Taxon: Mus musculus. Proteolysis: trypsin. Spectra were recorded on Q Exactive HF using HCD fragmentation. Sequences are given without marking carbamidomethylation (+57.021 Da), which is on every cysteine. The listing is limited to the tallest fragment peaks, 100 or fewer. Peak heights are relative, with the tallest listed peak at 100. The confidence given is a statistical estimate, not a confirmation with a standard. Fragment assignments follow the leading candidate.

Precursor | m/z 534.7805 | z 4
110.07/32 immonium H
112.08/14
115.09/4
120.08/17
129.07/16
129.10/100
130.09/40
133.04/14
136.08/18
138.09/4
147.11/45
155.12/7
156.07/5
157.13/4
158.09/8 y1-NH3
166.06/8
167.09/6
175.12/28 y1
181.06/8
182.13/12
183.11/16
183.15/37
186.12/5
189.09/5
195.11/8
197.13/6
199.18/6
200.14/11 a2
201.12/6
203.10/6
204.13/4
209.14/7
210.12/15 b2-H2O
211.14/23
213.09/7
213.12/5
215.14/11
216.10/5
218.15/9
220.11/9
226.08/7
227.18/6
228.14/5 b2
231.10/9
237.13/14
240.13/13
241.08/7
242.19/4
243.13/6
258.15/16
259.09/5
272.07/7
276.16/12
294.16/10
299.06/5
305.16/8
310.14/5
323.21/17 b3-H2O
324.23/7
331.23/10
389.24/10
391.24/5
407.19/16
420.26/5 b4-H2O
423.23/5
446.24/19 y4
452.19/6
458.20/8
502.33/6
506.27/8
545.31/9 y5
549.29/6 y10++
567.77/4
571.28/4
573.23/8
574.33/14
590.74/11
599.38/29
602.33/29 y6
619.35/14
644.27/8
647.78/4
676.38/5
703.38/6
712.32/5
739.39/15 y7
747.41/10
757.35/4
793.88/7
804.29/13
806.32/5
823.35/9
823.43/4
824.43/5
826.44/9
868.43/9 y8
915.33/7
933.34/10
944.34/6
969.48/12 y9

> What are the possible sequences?
- QVIPLTEEEKTEHGVAAER	very strong, 99%

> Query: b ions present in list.
b2.

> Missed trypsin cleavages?
Yes, 1: after K10.

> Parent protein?
Acyl-coenzyme A thioesterase 11 (Acot11, Q8VHQ9), residues 164 to 182.

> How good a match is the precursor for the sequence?
A theoretical m/z of 534.7787 puts the error at +3.3 ppm.